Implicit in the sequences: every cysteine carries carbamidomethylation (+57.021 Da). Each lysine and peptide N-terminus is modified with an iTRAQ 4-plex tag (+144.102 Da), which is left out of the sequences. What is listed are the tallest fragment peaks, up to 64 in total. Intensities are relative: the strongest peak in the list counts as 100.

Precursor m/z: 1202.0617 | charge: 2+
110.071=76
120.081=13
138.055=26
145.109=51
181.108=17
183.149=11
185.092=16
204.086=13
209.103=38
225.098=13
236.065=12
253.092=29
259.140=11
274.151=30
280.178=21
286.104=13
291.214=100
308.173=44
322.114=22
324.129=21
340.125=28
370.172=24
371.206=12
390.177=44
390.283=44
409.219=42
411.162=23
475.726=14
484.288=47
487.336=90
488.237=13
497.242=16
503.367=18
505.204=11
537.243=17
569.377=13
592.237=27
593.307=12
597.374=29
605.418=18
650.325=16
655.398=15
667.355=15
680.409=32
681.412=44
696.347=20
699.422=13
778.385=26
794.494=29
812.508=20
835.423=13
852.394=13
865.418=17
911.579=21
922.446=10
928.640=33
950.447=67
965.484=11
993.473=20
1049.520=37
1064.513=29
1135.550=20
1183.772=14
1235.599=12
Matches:
* YTPSGQSGAAASESLFISN(deam)HAY (99%)
Mods: deamidation on N19
Chemical formula: C103[13C]3H155N26[15N]O37
Theoretical neutral mass: 2402.1148 Da
Intensity explained: 37%
Cleavages seen: 14 of 21
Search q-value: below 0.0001
Protein match: Fructose-bisphosphate aldolase A (Aldoa, P05064)
Protein positions: 343-364
Protein's organism: Mus musculus
Order taken from the database: P3-S4, S12-L15, F16-I17, H20-Y22
Ions assigned: 110.071 [imm H] | 120.081 [imm F] | 145.109 [whole tag] | 280.178 [a1] | 308.173 [b1] | 322.114 [int SN(deam)H-18] | 324.129 [int N(deam)HA] | 340.125 [int SN(deam)H] | 370.172 [int PSGQ] | 390.177 [y3] | 409.219 [b2] | 411.162 [int SN(deam)HA] | 505.204 [y4] | 592.237 [y5] | 593.307 [b4] | 650.325 [b5] | 778.385 [b6] | 852.394 [y7] | 865.418 [b7] | 922.446 [b8] | 965.484 [a9] | 993.473 [b9] | 1064.513 [b10] | 1135.550 [b11]

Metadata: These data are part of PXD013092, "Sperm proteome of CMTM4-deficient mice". In terms of species, the sample is from Mus musculus. The sample: material: sperm; itraq mix: Cmtm4 knockout and wild type. Digestion of the proteins employed trypsin. The mass spectrometer was Q Exactive.